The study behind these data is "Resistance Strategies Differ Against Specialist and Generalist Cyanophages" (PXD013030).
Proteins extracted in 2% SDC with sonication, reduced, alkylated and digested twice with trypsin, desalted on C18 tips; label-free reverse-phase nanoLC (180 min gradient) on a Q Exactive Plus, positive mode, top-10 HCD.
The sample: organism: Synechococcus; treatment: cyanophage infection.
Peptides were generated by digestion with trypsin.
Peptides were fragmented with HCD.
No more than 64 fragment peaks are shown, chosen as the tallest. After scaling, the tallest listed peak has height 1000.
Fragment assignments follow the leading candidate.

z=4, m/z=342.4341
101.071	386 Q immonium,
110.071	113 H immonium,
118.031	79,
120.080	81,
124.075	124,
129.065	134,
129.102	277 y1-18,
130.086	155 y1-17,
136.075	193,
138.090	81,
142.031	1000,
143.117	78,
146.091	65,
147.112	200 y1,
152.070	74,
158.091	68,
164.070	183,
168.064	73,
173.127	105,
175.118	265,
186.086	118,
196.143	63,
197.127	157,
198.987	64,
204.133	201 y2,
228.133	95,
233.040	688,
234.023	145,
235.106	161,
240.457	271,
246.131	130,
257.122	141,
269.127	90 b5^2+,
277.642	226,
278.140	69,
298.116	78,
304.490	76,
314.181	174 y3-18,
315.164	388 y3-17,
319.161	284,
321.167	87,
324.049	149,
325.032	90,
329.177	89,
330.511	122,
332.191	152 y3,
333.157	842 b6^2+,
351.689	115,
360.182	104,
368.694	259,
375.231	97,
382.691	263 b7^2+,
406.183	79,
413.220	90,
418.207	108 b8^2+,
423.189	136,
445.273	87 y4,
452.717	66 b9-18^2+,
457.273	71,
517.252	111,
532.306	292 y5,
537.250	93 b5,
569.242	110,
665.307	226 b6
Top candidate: GRHEGQVASLQGK (secure, 99%)
Mods: none
Elemental formula: C56H95N21O19
Monoisotopic mass: 1365.7113 Da
Share of listed intensity explained: 37%
Bond coverage: 8 of 12
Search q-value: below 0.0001
Observed mass: 1365.707 Da
Order not fixed by the main ion series: G1-G5